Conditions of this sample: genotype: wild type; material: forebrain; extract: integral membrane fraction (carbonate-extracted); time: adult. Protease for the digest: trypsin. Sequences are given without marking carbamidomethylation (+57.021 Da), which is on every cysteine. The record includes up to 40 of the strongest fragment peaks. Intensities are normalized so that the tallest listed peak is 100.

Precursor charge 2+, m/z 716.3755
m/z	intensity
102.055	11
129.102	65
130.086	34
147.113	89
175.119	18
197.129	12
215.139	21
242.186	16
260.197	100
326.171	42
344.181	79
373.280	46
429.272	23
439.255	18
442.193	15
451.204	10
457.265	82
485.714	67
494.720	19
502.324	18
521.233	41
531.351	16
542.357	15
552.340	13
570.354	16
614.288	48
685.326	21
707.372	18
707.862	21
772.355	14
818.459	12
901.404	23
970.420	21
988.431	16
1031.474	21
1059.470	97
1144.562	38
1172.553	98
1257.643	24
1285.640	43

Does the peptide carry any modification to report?
No.

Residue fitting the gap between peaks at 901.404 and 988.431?
A gap of 87.027 fits serine (S), residue mass 87.032.

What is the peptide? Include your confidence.
RDVAGDASESALLK
Confidence: 99%

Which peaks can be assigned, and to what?
m/z 102.055: E immonium
m/z 129.102: y1-H2O
m/z 130.086: y1-NH3
m/z 147.113: y1
m/z 242.186: y2-H2O
m/z 260.197: y2
m/z 373.280: y3
m/z 451.204: b9++
m/z 485.714: b10-H2O++
m/z 494.720: b10++
m/z 521.233: b11-H2O++
m/z 531.351: y5
m/z 614.288: b6
m/z 685.326: b7
m/z 707.372: precursor-H2O++
m/z 707.862: precursor-NH3++
m/z 772.355: b8
m/z 818.459: y8
m/z 901.404: b9
m/z 970.420: b10-H2O
m/z 988.431: b10
m/z 1031.474: a11
m/z 1059.470: b11
m/z 1144.562: a12
m/z 1172.553: b12
m/z 1257.643: a13
m/z 1285.640: b13

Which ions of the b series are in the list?
b6, b7, b8, b9, b10, b11, b12 and b13.

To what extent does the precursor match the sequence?
Compared with the calculated m/z (716.3755), the error amounts to -0.1 ppm.

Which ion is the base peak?
The ion y2 accounts for m/z 260.197: the last 2 residues (LK), charge 1+.

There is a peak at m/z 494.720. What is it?
m/z 494.720 represents b10++, namely the first 10 residues (RDVAGDASES), charge 2+.